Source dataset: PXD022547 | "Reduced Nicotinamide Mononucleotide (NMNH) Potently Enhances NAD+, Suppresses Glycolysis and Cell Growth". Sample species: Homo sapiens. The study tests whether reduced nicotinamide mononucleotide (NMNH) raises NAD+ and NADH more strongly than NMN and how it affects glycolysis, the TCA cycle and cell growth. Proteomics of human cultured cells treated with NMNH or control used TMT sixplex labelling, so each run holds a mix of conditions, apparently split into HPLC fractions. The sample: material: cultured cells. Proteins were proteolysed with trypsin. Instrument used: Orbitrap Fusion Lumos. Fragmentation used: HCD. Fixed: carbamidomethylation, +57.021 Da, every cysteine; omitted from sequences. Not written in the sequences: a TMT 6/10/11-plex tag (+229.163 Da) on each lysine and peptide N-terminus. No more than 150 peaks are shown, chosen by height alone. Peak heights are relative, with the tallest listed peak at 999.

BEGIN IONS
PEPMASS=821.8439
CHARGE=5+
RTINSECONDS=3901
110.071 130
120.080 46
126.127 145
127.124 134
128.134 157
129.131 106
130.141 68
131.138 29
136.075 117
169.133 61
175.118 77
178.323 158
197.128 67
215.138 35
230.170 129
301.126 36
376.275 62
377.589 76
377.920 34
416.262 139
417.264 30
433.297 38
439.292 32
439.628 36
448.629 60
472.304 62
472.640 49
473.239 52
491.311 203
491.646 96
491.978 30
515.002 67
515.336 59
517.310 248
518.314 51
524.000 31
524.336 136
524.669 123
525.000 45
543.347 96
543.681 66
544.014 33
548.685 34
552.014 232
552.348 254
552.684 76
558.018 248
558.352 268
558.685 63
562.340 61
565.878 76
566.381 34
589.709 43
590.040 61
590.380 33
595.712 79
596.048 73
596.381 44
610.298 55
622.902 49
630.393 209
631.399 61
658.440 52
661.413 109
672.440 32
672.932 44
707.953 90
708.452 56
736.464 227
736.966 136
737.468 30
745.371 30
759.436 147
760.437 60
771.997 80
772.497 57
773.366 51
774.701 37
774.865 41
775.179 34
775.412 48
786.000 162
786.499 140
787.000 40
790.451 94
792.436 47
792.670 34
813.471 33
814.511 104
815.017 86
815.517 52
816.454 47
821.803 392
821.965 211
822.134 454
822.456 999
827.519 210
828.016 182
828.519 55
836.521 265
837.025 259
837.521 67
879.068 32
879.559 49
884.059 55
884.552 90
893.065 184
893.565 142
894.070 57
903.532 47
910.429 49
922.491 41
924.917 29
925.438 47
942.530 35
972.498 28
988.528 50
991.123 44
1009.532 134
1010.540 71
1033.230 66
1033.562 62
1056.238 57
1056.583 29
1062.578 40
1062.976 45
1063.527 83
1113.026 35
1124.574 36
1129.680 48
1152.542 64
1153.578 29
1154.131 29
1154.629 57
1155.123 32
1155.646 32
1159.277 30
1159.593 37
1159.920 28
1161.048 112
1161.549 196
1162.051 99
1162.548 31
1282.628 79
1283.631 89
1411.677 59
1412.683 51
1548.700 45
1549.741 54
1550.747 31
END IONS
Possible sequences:
- AKKDNVAGVTLPVFEHYHEGTDSYELTGLAR, firm, 99%
Mods: only the fixed ones
Error: -1.4 ppm
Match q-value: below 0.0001
Species: Homo sapiens
Identified fragments:
558.352: b10+++ isotope
836.521: b10++
837.025: b10++ isotope
558.018: b10+++
517.310: y5
736.464: b8++
827.519: b10-H2O++
630.393: y6
491.311: b8+++
1161.549: y20++ isotope
893.065: b11++
828.016: b10-H2O++ isotope
786.000: b9++
128.134: tag reporter
759.436: y7
126.127: tag reporter
893.565: b11++ isotope
786.499: b9++ isotope
416.262: y4
524.336: b9+++
736.966: b8++ isotope
127.124: tag reporter
1009.532: y9
110.071: Imm-H
230.170: whole tag
524.669: b9+++ isotope
136.075: Imm-Y
1161.048: y20++
129.131: tag reporter
1162.051: y20++ 2nd isotope
491.646: b8+++ isotope
884.552: b11-NH3++
707.953: b7++
1283.631: y12 isotope
1282.628: y12
595.712: b11+++
175.118: y1
377.589: b4+++
565.878: b4++
596.048: b11+++ isotope
1010.540: y9 isotope
130.141: tag reporter
197.128: int PV
837.521: b10++ 2nd isotope
1152.542: y20-NH3++
558.685: b10+++ 2nd isotope
472.304: b7+++
169.133: int PV-CO
631.399: y6 isotope
760.437: y7 isotope
448.629: b6+++
1411.677: y13
894.070: b11++ 2nd isotope
708.452: b7++ isotope
610.298: int PVFEH
884.059: b11-H2O++
828.519: b10-H2O++ 2nd isotope
473.239: int PVFE
773.366: int PVFEHY
518.314: y5 isotope
1412.683: y13 isotope
472.640: b7+++ isotope
622.902: b5++
120.080: Imm-F
1062.976: y18++
525.000: b9+++ 2nd isotope
991.123: b13++
596.381: b11+++ 2nd isotope
922.491: y8
774.865: y14++
787.000: b9++ 2nd isotope
215.138: int TL
377.920: b4+++ isotope
566.381: b4++ isotope
672.440: b6++
1162.548: y20++ 3rd isotope
737.468: b8++ 2nd isotope
491.978: b8+++ 2nd isotope
417.264: y4 isotope
1159.277: b25+++
131.138: tag reporter